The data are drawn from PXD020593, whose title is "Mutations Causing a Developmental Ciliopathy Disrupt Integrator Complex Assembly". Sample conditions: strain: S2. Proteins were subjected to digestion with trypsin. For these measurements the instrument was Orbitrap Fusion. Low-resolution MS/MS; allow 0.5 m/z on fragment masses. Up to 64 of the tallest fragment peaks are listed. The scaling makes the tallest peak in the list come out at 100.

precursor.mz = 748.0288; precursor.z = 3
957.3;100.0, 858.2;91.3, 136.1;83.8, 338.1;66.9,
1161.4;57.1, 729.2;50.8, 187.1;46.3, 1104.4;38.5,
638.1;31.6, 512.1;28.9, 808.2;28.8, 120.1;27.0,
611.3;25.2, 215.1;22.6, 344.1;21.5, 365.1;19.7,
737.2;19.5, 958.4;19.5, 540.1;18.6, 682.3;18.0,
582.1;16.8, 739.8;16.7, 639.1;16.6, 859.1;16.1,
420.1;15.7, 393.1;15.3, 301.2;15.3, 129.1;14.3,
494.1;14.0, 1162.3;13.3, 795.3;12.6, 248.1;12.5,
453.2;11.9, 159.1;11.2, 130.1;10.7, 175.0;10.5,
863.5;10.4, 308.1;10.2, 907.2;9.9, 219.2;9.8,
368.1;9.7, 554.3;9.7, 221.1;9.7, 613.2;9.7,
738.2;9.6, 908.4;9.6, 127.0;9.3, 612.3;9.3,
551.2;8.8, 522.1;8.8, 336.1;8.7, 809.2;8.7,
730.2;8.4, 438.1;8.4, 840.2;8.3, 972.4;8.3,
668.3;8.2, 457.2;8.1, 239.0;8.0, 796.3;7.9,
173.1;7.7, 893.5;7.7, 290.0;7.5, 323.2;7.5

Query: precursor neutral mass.
Using (m/z − 1.00728) × 3, the mass is 2241.065 Da.

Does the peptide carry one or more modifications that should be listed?
Negative.

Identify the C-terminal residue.
The residue is lysine (K).

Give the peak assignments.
[(120.1, "imm F"), (129.1, "y1-H2O+"), (159.1, "imm W"), (187.1, "a2+"), (215.1, "b2+"), (248.1, "y2+"), (344.1, "b3+"), (420.1, "y4+"), (457.2, "b4+"), (540.1, "b5-H2O+"), (551.2, "y5+"), (638.1, "y6+"), (639.1, "y6+ 13C"), (737.2, "y7+"), (738.2, "y7+ 13C"), (808.2, "y8+"), (809.2, "y8+ 13C"), (893.5, "y17++"), (907.2, "y9+")]

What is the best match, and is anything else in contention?
DVELTFGKDWGSVAVSMGDTK
Posterior probability: 99%

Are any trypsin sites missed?
The enzyme failed to cut after K8, giving a count of 1.

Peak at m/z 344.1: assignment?
The ion b3+ accounts for m/z 344.1: the first 3 residues (DVE), charge 1+.

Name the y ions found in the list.
y2, y4, y5, y6, y7, y8, y9 and y17.

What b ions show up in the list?
b2, b3 and b4.